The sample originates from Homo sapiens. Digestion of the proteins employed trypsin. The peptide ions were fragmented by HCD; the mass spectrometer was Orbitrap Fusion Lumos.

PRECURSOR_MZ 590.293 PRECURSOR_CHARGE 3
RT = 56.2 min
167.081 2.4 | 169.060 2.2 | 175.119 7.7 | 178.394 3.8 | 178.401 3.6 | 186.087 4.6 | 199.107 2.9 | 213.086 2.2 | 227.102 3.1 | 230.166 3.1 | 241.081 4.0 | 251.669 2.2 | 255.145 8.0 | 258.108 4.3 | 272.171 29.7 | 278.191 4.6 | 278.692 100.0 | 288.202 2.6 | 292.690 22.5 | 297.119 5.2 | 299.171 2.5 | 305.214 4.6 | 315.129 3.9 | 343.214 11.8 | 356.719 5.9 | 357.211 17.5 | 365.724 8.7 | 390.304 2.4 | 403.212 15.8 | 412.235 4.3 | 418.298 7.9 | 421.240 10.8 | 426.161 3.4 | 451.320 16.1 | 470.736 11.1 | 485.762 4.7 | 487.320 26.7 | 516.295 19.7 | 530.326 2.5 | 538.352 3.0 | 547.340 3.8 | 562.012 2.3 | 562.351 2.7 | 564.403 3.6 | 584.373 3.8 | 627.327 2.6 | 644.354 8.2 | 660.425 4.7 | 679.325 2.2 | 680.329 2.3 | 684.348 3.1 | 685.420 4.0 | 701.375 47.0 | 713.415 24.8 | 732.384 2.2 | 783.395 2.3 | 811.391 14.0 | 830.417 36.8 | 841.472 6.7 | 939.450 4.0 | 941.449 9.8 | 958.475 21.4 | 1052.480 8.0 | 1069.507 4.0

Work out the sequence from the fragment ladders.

The precursor has m/z 590.293 and charge 3+, which gives a neutral mass of 1767.857 Da.

Starting from water plus a proton (19.018), the y series reads from the C-terminus:
y1 175.119: +156.101 = R
y2 272.171: +97.052 = P
y3 403.212: +131.041 = M
y4 516.295: +113.083 = L/I
y5 644.354: +128.059 = Q
y6 701.375: +57.021 = G
y7 830.417: +129.042 = E
y8 958.475: +128.058 = Q
The gap from the last y ion to the whole peptide (MH+) is 810.39, which corresponds to unidentified residues

The b series goes from the N-terminus, and its starting value is a proton (1.007):
b1 418.298: +417.291 = L/I with the terminal +304.21
b 811.391: +393.093 = unidentified residues
b 939.450: +128.059 = Q

Combined: [+304.2071]-L<393.093>QEGQLMPR. These steps give only the mass of each gap. Mass does not tell L from I, so L stands for either.

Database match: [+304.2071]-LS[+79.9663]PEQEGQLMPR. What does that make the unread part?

393.093: S[+79.9663]PE, 393.094 by calculation
Whole peptide: calculated 1767.855 Da, measured 1767.857.

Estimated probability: 99%
Peaks accounted for:
- 175.119: y1
- 272.171: y2
- 403.212: y3
- 516.295: y4
- 644.354: y5
- 701.375: y6
- 830.417: y7
- 958.475: y8
- 418.298: b1
- 811.391: b4
- 939.450: b5
- 255.145: y2-NH3
- 627.327: y5-NH3
- 684.348: y6-NH3
- 941.449: y8-NH3
- 470.736: y8-H2O++
- 1069.507: y9-H2O
- 487.320: b2-H3PO4
- 584.373: b3-H3PO4
- 713.415: b4-H3PO4
- 841.472: b5-H3PO4
- 390.304: a1
- 783.395: a4
- 186.087: int. GQ
- 199.107: int. PE-CO
- 227.102: int. PE
- 258.108: int. EQ
- 297.119: int. QEG-H2O
- 299.171: int. GQL
- 315.129: int. QEG
- 305.214: cleaved tag